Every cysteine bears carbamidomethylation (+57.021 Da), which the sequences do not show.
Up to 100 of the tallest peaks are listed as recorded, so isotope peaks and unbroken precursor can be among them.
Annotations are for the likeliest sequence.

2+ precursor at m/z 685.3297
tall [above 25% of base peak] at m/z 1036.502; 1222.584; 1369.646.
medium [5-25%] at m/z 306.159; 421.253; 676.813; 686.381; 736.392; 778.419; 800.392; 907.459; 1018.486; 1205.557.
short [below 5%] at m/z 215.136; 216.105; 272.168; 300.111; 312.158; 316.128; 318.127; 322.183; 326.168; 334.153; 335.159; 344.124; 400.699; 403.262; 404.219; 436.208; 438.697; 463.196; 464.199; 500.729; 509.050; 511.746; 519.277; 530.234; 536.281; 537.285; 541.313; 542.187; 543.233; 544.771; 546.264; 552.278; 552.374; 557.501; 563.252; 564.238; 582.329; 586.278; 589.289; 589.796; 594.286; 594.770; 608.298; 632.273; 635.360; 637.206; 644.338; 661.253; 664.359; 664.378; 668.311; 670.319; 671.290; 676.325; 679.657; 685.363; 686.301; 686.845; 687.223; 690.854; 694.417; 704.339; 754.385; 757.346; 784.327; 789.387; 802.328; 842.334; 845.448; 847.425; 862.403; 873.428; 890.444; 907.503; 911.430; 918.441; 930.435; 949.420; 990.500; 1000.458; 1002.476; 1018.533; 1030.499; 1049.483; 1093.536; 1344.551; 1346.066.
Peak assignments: 1369.646 prec, 1036.502 y8, 1222.584 y9, 1018.486 y8-18, 907.459 y7, 778.419 y6, 1205.557 y9-17, 306.159 a2, 676.813 prec-17^2, 421.253 y3, 536.281 y4, 334.153 b2, 664.378 y5, 890.444 y7-17, 537.285 y4 isotope, 316.128 internal-WE, 335.159 b2 isotope, 676.325 prec-18^2, 322.183 y2, 463.196 b3
Candidate peptides:
1. FWEENKDVFR, probability 0.99
Formula: C64H88N16O18; Monoisotopic mass: 1368.6463 Da; Explained intensity: 68%; Cleavages seen: 8 of 9; Precursor neutral mass: 1368.645 Da; Order not shown by the fragments: F9-R10

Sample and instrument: Protease used: trypsin. Mass spectrometer: timsTOF Pro.